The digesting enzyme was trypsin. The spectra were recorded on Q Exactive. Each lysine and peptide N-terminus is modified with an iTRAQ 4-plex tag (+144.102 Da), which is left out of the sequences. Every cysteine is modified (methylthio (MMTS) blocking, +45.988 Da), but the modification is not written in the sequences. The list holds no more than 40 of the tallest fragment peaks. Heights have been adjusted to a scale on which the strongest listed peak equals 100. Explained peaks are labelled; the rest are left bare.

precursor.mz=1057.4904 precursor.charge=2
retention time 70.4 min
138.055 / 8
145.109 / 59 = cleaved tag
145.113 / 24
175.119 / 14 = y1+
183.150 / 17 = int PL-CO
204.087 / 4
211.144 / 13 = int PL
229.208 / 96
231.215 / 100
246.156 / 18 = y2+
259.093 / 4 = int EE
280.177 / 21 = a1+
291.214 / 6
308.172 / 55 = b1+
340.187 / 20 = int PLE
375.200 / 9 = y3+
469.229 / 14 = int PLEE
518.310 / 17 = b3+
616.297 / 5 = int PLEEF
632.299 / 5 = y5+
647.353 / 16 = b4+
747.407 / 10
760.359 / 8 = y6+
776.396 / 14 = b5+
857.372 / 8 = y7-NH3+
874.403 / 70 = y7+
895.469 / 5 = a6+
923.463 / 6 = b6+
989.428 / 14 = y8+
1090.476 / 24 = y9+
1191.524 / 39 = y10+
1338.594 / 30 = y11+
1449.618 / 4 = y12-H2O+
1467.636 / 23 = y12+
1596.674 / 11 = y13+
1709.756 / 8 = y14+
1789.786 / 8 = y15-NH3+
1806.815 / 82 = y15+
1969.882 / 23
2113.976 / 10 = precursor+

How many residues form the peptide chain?
Peptide length = 16 residues.

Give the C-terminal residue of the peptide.
Arginine, R.

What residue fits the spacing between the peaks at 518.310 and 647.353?
A residue mass of 129.043, that of glutamate (E), matches the observed gap of 129.043.

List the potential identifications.
1) YPLEEFTTDNQQEEAR: 99%

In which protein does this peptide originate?
4-aminobutyrate aminotransferase, mitochondrial (Abat, P61922), residues 253 to 268.

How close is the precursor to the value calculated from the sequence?
A theoretical m/z of 1057.4934 puts the error at -2.8 ppm.

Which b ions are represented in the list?
b1, b3, b4, b5 and b6.

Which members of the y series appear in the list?
y1, y2, y3, y5, y6, y7, y8, y9, y10, y11, y12, y13, y14 and y15.